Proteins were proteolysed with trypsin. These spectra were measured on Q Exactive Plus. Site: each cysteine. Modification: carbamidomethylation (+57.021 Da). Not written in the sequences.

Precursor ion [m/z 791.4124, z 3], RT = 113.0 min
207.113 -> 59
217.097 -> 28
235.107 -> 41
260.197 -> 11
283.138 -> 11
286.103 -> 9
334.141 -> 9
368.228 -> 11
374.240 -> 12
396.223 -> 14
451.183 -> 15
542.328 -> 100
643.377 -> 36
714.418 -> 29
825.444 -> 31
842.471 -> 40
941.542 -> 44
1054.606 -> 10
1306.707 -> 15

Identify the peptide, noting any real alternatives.
  FSTDVTTWKDHLVQATPANLK	99%

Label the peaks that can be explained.
260.197: y2+
374.240: y3+
542.328: y5+
643.377: y6+
714.418: y7+
842.471: y8+
941.542: y9+
1306.707: y12+
235.107: b2+
451.183: b4+
825.444: y8-NH3+
217.097: b2-H2O+
207.113: a2+
283.138: internal PAN
396.223: internal PANL

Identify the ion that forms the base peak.
That peak, m/z 542.328, is y5+: the last 5 residues (PANLK), charge 1+.

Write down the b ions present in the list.
b2 and b4.

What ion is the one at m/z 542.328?
Peak at m/z 542.328, assigned y5+: the last 5 residues (PANLK), charge 1+.